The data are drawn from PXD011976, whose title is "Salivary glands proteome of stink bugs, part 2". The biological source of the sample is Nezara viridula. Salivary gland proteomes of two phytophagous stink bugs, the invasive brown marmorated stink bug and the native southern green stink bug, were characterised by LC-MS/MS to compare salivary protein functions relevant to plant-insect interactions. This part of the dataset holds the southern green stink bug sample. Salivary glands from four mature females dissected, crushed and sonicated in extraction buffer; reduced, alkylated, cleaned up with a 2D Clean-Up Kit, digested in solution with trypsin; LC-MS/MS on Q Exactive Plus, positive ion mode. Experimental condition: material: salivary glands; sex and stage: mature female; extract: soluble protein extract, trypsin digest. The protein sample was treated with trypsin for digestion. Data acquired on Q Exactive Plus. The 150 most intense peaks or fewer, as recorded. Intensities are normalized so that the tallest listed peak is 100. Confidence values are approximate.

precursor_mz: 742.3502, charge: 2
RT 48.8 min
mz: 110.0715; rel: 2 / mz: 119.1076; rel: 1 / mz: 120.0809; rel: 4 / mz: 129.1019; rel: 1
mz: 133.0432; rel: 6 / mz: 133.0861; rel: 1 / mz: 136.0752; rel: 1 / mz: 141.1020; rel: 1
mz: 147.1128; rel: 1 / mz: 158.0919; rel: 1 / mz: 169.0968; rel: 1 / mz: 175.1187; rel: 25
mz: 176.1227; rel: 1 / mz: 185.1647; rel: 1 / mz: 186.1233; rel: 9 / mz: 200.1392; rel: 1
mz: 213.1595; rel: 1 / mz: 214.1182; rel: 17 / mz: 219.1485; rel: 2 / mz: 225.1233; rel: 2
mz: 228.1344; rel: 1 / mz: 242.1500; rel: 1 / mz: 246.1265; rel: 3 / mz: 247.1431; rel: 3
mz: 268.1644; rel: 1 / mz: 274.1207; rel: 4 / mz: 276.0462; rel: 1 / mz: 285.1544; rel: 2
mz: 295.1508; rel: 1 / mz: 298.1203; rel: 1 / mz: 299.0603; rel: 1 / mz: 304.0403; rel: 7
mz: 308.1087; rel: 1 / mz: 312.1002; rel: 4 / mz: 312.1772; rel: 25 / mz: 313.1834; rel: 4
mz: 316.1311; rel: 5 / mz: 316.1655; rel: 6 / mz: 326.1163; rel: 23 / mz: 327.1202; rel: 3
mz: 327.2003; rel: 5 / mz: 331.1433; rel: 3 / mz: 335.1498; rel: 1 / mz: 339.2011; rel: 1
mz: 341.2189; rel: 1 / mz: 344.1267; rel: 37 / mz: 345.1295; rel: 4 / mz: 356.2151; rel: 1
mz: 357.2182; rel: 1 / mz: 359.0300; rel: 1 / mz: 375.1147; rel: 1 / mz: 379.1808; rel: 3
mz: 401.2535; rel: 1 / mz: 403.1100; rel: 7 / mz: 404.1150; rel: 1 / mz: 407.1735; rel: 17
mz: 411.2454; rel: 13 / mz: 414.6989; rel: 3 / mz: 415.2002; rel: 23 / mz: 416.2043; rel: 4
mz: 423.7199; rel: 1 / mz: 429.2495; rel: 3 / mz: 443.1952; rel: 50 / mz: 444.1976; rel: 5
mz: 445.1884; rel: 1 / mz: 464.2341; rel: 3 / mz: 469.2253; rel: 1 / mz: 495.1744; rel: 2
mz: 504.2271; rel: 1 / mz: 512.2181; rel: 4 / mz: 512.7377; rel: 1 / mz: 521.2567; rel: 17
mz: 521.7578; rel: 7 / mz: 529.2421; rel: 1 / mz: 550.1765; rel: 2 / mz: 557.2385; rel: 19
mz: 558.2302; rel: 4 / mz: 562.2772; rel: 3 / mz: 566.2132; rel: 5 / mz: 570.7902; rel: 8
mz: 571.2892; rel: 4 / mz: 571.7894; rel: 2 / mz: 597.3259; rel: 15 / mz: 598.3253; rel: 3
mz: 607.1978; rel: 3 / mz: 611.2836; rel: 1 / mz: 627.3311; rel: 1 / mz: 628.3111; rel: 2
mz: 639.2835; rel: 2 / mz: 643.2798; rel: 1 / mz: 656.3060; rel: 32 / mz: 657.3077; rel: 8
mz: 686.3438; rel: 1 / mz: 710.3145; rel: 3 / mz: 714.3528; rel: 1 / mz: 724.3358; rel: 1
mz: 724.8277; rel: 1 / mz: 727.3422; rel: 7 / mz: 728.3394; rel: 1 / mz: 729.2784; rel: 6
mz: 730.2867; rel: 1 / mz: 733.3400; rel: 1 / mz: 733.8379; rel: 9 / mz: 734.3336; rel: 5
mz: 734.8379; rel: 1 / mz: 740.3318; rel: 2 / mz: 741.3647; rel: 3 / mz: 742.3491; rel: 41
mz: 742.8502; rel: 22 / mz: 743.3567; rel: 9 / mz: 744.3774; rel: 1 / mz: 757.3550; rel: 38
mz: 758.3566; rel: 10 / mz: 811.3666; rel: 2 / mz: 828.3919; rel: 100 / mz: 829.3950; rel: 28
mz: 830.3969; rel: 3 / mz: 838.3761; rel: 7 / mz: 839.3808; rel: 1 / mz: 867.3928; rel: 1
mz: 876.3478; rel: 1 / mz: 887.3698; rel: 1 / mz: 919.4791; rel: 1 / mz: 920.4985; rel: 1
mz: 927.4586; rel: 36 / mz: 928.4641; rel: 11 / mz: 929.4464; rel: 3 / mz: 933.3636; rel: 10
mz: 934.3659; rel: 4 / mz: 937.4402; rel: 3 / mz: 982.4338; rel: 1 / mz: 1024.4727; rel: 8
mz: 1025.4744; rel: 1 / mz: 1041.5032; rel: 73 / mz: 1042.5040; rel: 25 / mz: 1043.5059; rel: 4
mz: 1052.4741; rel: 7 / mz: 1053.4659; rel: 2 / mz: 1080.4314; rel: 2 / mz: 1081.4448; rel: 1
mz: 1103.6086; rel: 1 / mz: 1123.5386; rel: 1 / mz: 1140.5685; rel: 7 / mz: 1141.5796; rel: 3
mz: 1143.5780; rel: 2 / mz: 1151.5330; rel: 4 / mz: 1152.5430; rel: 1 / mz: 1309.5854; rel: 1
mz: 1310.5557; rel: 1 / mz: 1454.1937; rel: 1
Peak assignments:
- 175.1187: y(1)
- 312.1772: y(2)
- 411.2454: y(3)
- 597.3259: y(4)
- 757.3550: y(5)
- 828.3919: y(6)
- 414.6989: y(6)^2
- 927.4586: y(7)
- 464.2341: y(7)^2
- 1041.5032: y(8)
- 521.2567: y(8)^2
- 1140.5685: y(9)
- 570.7902: y(9)^2
- 627.3311: y(10)^2
- 344.1267: b(3)
- 443.1952: b(4)
- 557.2385: b(5)
- 656.3060: b(6)
- 727.3422: b(7)
- 887.3698: b(8)
- 1309.5854: b(11)
- 158.0919: y(1)-NH3
- 295.1508: y(2)-NH3
- 740.3318: y(5)-NH3
- 811.3666: y(6)-NH3
- 1024.4727: y(8)-NH3
- 512.7377: y(8)-NH3^2
- 1123.5386: y(9)-NH3
- 562.2772: y(9)-NH3^2
- 326.1163: b(3)-H2O
- 639.2835: b(6)-NH3
- 710.3145: b(7)-NH3
- 316.1311: a(3)
- 415.2002: a(4)
- 529.2421: a(5)
- 628.3111: a(6)
- 733.3400: precursor-H2O^2
- 733.8379: precursor-NH3^2
- 742.3491: precursor^2
- 185.1647: int(LV-CO)
- 186.1233: int(VN-CO)
- 213.1595: int(LV)
- 214.1182: int(VN)
- 285.1544: int(NVA)
- 327.2003: int(LVN)
- 331.1433: int(VAC[Carbamidomethyl])
- 445.1884: int(NVAC[Carbamidomethyl])
- 110.0715: imm(H)
- 133.0432: imm(C(cam))
- 176.1227: y(1) 13C
- 313.1834: y(2) 13C
- 327.1202: b(3)-H2O 13C
- 345.1295: b(3) 13C
- 416.2043: a(4) 13C
- 444.1976: b(4) 13C
- 521.7578: y(8)^2 13C
- 571.2892: y(9)^2 13C
- 571.7894: y(9)^2 13C2
- 598.3253: y(4) 13C
- 657.3077: b(6) 13C
- 728.3394: b(7) 13C
- 734.3336: precursor-NH3^2 13C
- 734.8379: precursor-NH3^2 13C2
- 742.8502: precursor^2 13C
- 743.3567: precursor^2 13C2
- 758.3566: y(5) 13C
- 829.3950: y(6) 13C
- 830.3969: y(6) 13C2
- 928.4641: y(7) 13C
- 1025.4744: y(8)-NH3 13C
- 1042.5040: y(8) 13C
- 1043.5059: y(8) 13C2
- 1141.5796: y(9) 13C
First choice: C[Pyro-carbamidomethyl]SLVNVAC[Carbamidomethyl]WVHR (likely, 75%)